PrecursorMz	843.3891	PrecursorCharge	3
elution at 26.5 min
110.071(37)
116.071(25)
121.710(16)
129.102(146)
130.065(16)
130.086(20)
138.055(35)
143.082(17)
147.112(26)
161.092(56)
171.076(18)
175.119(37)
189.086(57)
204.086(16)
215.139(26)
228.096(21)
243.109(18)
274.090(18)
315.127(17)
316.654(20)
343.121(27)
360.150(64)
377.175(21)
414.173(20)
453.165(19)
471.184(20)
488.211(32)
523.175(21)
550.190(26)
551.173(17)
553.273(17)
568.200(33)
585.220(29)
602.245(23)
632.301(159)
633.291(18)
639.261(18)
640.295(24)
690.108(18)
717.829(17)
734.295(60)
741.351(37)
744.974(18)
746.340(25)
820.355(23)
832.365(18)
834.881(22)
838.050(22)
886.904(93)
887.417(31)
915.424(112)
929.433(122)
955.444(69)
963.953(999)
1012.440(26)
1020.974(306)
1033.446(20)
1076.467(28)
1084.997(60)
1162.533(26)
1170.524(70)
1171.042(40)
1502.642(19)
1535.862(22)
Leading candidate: STGNQNPGSPRPGSTGTWNPGSSER
Conf.: probable
Also possible: n/a
Matched intensity: 67% | Bond coverage: 9 of 24 | Protein's organism: Homo sapiens | Precursor neutral mass: 2527.145 Da | Residues whose order the peaks leave open: S1-T2, G3-N4, S9-W18, P20-E24
Marked peaks:
ion	m/z
a2	161.092
b2-H2O	171.076
y1	175.119
b2	189.086
b3-H2O	228.096
internal NQ	243.109
y6²⁺	316.654
b4-NH3	343.121
b4	360.150
internal GNQN	414.173
b5-NH3	471.184
b5	488.211
b6-NH3	585.220
b6	602.245
y6	632.301
y7	746.340
y16-NH3²⁺	834.881
y17²⁺	886.904
y18²⁺	915.424
y19-NH3²⁺	955.444
y19²⁺	963.953
y20²⁺	1020.974
y21²⁺	1084.997
y23²⁺	1170.524

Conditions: organism=Homo sapiens. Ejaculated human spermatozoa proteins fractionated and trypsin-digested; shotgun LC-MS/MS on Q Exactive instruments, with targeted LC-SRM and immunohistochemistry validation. Sample conditions: material: ejaculated spermatozoa. Dissociation method: HCD.